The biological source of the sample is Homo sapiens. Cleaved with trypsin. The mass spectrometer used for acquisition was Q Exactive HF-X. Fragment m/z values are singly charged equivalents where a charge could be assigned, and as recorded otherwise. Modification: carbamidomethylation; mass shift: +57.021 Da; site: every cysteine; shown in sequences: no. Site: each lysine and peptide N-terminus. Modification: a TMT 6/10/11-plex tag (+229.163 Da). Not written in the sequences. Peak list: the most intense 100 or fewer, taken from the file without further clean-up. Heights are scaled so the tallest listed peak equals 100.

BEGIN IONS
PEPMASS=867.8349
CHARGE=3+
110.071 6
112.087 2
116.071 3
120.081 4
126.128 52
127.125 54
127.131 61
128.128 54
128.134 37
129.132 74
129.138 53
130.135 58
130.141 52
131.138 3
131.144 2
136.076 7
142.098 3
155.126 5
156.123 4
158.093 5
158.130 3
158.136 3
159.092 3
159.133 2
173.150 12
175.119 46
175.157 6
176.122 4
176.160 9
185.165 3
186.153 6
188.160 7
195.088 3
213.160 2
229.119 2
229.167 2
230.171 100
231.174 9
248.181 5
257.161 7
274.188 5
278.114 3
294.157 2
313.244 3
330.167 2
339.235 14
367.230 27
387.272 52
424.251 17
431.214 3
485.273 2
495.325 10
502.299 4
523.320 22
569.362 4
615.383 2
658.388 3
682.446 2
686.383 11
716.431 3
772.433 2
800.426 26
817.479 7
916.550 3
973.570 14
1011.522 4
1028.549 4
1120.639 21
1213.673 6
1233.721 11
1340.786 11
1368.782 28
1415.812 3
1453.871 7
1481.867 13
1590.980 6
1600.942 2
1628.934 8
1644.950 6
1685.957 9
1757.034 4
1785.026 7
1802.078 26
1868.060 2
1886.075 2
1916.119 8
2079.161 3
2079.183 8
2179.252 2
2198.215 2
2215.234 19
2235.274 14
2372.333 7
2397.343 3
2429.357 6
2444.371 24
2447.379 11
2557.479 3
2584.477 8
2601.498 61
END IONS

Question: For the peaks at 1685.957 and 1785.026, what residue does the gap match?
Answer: Gap of 99.069 observed, consistent with residue mass 99.068 for valine (V).

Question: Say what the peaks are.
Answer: 175.119 is y1, 274.188 is y2, 387.272 is y3, 502.299 is y4, 615.383 is y5, 716.431 is y6, 817.479 is y7, 916.550 is y8, 973.570 is y9, 1120.639 is y10, 1233.721 is y11, 1590.980 is y12, 1802.078 is y14, 1916.119 is y15, 2079.183 is y16, 2235.274 is y18, 367.230 is b1, 424.251 is b2, 523.320 is b3, 686.383 is b4, 800.426 is b5, 1011.522 is b7, 1368.782 is b8, 1481.867 is b9, 1628.934 is b10, 1685.957 is b11, 1785.026 is b12, 1886.075 is b13, 2215.234 is b16, 158.093 is y1-NH3, 257.161 is y2-NH3, 485.273 is y4-NH3, 1868.060 is b13-H2O, 2198.215 is b16-NH3, 339.235 is a1, 495.325 is a3, 658.388 is a4, 772.433 is a5, 1340.786 is a8, 1453.871 is a9, 1600.942 is a10, 1757.034 is a12, 2601.498 is prec, 185.165 is int(IV-CO), 213.160 is int(IV), 229.119 is int(LD), 278.114 is int(YN), 330.167 is int(TLD), 431.214 is int(TTLD), 569.362 is int(PNK), 682.446 is int(PNKI), 110.071 is immonium H, 112.087 is immonium R-NH3, 120.081 is immonium F, 136.076 is immonium Y, 230.171 is whole tag, 126.128 is reporter ion, 127.125 is reporter ion, 127.131 is reporter ion, 128.128 is reporter ion, 128.134 is reporter ion, 129.132 is reporter ion, 129.138 is reporter ion, 130.135 is reporter ion, 130.141 is reporter ion, 131.138 is reporter ion, 131.144 is reporter ion, 176.122 is y1 iso1, 231.174 is whole tag iso1

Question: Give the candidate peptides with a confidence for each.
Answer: HGVYNPNKIFGVTTLDIVR
P(correct): 0.99

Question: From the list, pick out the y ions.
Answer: y1, y2, y3, y4, y5, y6, y7, y8, y9, y10, y11, y12, y14, y15, y16 and y18.